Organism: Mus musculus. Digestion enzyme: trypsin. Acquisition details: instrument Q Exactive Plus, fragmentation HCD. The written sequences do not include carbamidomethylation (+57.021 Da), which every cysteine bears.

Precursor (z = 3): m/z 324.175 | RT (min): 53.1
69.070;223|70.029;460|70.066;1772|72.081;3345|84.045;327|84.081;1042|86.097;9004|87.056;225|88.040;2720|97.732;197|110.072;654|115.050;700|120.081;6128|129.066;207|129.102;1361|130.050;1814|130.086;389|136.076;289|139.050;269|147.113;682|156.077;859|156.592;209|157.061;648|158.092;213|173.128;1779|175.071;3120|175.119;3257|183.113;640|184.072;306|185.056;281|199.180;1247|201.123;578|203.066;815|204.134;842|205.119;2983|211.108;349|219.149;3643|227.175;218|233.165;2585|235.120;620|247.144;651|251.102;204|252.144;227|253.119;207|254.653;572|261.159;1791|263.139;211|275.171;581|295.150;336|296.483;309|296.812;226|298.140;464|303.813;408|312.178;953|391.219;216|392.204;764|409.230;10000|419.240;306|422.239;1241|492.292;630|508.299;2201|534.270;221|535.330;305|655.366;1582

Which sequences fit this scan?
DSLFVPHR
Conf.: firm, 99%

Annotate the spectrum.
70.07: immonium P
72.08: immonium V
86.10: immonium L/I
88.04: a1
110.07: immonium H
120.08: immonium F
156.59: y2++
158.09: y1-NH3
173.13: int. SL-CO
175.07: a2
175.12: y1
183.11: int. SL-H2O
185.06: b2-H2O
201.12: int. SL
203.07: b2
205.12: y3++
219.15: int. FV-CO
233.17: int. LF-CO
235.12: int. PH
247.14: int. FV
254.65: y4++
261.16: int. LF
295.15: y2-NH3
298.14: b3-H2O
312.18: y2
391.22: y3-H2O
392.20: y3-NH3
409.23: y3
419.24: y7-H2O++
508.30: y4
655.37: y5

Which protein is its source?
Sodium channel protein type 3 subunit alpha (Scn3a, A2ASI5), residues 609 to 616; the same sequence is also encoded elsewhere (other genes: 1).